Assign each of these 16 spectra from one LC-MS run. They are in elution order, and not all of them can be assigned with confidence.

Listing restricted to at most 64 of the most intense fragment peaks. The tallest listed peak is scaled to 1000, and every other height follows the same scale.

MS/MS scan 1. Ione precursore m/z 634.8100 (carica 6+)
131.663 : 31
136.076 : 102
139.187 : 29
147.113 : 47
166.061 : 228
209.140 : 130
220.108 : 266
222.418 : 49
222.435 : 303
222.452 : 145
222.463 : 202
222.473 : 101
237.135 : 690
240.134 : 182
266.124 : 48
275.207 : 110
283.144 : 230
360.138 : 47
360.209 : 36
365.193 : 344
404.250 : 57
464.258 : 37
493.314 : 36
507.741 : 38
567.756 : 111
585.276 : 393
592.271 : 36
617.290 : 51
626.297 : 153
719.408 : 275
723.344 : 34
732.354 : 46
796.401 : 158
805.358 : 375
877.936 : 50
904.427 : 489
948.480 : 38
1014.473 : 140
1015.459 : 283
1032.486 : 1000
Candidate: no peptide assigned

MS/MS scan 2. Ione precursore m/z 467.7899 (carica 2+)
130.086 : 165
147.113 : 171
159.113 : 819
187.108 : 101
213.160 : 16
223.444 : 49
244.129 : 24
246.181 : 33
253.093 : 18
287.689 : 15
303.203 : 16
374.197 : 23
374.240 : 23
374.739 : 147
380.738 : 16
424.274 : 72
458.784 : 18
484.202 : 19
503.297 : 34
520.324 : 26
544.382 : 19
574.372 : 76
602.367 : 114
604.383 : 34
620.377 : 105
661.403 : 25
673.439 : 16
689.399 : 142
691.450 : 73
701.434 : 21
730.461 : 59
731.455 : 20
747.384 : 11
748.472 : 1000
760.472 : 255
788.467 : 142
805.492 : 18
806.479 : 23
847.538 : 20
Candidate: SVGGIVKFK, 0.70 / something else, 0.30
Ions assigned: 130.086 (y1-NH3), 147.113 (y1), 159.113 (a2), 187.108 (b2), 213.160 (internal IV), 244.129 (b3), 374.739 (y7++), 424.274 (y8++), 458.784 (parent-H2O++), 691.450 (y6), 748.472 (y7), 760.472 (a8), 788.467 (b8), 847.538 (y8)

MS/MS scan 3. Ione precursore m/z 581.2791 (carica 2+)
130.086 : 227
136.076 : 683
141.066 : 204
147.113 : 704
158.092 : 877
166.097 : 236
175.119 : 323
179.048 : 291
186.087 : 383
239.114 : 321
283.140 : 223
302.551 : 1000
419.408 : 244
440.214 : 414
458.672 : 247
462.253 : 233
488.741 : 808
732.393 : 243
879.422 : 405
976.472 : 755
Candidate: none found

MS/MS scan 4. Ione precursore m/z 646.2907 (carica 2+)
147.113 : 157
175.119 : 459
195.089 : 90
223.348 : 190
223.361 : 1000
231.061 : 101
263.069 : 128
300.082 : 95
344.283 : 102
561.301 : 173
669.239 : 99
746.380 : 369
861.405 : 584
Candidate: DDSIDNASVAER, 0.90
Ions assigned: 175.119 (y1), 231.061 (b2), 300.082 (b3-H2O), 561.301 (y5), 746.380 (y7), 861.405 (y8)

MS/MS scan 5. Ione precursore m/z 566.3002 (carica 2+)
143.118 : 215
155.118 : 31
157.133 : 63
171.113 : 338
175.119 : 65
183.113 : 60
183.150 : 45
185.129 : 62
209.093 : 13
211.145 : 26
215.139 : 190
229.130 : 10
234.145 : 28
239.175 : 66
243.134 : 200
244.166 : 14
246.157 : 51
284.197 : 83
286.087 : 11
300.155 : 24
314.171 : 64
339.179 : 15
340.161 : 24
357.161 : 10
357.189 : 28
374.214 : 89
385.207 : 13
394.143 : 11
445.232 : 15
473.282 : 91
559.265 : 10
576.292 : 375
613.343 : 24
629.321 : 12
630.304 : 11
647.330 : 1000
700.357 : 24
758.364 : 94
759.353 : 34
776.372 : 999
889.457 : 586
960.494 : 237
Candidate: ELLEKEENK, 0.50 / something else, 0.50
Ions assigned: 215.139 (a2), 243.134 (b2), 445.232 (y7++), 613.343 (b5), 629.321 (y5-H2O), 630.304 (y5-NH3), 647.330 (y5), 758.364 (y6-H2O), 759.353 (y6-NH3), 776.372 (y6), 889.457 (y7)

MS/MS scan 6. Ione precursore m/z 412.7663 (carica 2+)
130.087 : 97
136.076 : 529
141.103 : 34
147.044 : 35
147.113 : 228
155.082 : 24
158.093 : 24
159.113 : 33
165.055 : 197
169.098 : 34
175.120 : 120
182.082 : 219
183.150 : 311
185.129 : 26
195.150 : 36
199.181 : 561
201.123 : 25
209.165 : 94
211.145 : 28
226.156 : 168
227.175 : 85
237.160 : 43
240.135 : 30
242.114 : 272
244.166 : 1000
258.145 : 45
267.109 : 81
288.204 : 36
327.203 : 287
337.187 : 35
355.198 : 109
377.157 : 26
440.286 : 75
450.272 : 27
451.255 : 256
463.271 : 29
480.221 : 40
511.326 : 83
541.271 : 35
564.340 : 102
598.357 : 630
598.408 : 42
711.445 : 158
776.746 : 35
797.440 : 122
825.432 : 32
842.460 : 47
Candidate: LLSGPIPK, 0.80 / LLVPSAPK, 0.10 / something else, 0.10
The fragments do not clearly separate these candidates.
Ions assigned (top candidate): 130.087 (y1-NH3), 147.113 (y1), 155.082 (internal GP), 183.150 (internal PI-CO), 199.181 (a2), 201.123 (internal LS), 209.165 (b2-H2O), 211.145 (internal PI), 226.156 (y2-H2O), 227.175 (b2), 240.135 (internal LSG-H2O), 242.114 (internal SGP), 244.166 (y2), 258.145 (internal LSG), 355.198 (internal LSGP), 450.272 (b5-H2O), 511.326 (y5), 598.357 (y6), 711.445 (y7)

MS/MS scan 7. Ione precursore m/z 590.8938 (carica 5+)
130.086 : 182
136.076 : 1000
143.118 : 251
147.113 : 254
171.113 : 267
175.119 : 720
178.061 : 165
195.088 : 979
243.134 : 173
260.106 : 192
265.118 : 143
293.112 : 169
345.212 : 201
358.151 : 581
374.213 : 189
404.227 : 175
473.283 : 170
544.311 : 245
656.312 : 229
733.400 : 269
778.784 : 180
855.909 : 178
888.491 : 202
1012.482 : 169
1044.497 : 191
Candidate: not identified

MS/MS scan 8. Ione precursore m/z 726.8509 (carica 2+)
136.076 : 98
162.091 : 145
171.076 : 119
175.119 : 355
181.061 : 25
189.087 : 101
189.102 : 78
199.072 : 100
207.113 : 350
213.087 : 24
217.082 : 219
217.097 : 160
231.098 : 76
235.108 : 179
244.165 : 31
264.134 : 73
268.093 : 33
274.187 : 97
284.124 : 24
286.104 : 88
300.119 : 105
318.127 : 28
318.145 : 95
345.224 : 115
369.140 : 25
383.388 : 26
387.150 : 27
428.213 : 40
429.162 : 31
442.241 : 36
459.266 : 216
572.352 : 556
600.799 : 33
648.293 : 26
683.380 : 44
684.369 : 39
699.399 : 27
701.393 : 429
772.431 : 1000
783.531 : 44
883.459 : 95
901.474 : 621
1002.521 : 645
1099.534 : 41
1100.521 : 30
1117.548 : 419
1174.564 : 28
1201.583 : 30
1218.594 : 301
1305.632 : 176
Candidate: no reliable match

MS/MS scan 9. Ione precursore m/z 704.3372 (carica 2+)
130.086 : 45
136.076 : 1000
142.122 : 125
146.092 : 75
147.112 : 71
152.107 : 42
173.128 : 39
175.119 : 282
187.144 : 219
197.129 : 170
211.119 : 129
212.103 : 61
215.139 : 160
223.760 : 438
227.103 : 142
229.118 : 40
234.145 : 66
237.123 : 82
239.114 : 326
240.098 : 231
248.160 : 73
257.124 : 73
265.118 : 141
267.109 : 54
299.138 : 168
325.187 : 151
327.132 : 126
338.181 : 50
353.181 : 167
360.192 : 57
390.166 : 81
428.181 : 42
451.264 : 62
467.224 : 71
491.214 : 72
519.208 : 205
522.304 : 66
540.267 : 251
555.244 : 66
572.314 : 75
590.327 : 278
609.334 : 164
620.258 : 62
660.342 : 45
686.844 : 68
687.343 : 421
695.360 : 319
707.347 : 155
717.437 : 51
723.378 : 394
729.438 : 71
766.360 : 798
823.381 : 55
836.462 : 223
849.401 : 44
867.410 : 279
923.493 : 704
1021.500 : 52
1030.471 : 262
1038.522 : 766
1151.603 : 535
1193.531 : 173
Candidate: unidentified

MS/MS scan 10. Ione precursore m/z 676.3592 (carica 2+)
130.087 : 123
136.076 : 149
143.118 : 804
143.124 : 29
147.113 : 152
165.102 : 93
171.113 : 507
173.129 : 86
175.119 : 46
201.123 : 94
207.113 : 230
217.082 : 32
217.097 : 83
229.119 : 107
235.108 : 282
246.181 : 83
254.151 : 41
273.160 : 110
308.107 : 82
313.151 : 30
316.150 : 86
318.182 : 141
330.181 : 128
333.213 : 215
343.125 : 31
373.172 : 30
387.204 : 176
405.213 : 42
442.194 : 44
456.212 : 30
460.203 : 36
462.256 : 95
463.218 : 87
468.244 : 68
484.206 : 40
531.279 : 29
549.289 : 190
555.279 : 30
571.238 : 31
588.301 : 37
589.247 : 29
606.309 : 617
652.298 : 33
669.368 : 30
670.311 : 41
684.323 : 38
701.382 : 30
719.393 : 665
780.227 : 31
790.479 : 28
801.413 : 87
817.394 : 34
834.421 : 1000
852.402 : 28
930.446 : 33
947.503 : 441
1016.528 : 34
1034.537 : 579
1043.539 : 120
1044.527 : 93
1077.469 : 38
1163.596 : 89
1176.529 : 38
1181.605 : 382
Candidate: no confident match

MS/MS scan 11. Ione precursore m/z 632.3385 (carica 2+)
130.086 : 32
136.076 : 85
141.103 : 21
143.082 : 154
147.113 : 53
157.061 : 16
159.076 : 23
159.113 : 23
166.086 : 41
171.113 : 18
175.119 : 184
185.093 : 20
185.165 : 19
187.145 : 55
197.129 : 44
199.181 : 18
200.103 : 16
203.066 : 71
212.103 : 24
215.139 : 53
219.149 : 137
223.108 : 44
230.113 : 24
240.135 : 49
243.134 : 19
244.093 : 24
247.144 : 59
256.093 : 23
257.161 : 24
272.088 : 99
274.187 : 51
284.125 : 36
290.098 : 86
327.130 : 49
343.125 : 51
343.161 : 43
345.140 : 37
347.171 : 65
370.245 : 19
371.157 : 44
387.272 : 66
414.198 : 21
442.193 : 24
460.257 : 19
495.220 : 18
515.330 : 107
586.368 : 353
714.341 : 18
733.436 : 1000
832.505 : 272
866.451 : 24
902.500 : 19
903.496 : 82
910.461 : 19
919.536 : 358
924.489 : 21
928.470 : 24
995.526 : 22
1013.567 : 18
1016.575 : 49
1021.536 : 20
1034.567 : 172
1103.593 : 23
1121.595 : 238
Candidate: not identified

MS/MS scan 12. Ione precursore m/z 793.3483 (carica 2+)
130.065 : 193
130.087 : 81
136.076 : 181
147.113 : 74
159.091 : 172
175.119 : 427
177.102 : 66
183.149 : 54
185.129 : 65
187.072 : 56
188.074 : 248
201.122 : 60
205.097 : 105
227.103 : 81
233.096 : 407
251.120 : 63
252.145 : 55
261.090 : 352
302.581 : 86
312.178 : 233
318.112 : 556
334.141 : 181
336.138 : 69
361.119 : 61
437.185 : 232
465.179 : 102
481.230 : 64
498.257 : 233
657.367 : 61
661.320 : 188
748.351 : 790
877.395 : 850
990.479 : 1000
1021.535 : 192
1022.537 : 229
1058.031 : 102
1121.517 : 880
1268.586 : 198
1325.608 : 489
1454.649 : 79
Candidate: unassigned

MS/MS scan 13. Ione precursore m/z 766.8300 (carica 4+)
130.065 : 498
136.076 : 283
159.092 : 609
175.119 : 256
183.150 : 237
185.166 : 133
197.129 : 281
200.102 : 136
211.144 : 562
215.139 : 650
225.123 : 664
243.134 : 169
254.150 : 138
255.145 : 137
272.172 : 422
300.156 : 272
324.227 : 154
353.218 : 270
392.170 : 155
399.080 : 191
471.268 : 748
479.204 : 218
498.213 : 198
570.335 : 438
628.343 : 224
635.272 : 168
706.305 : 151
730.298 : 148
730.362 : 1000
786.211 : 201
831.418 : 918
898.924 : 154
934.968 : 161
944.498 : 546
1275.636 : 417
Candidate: none found

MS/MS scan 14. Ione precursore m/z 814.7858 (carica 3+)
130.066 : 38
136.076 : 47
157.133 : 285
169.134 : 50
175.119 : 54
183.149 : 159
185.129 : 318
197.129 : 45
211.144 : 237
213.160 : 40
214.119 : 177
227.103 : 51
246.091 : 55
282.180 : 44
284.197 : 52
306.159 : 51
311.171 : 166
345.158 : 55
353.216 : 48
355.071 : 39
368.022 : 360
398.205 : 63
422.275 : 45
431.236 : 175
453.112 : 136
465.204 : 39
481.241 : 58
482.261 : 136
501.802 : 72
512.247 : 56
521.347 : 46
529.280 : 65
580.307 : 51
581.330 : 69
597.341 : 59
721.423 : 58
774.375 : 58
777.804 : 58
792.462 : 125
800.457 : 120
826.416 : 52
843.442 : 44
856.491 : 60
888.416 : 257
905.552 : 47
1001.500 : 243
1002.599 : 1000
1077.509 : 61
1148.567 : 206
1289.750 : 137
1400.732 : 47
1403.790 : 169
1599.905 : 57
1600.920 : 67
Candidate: no reliable match

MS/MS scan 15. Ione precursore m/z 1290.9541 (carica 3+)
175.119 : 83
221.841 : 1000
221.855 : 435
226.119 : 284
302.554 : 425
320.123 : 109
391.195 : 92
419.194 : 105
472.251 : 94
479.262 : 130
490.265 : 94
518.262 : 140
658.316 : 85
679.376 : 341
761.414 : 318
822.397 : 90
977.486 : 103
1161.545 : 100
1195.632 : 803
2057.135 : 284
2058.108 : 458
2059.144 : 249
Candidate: none found

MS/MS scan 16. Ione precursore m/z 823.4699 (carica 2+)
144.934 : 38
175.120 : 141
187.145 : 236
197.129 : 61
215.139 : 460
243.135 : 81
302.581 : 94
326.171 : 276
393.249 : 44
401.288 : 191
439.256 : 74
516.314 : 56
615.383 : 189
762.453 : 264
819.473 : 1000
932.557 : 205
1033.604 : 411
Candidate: no confident match

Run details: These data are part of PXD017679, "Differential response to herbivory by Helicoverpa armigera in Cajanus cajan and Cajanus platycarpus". The sample material stems from Cajanus cajan. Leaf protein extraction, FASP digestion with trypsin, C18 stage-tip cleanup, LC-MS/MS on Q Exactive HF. Sample details: material: leaf. The proteins were cleaved with trypsin. The data come from Q Exactive HF.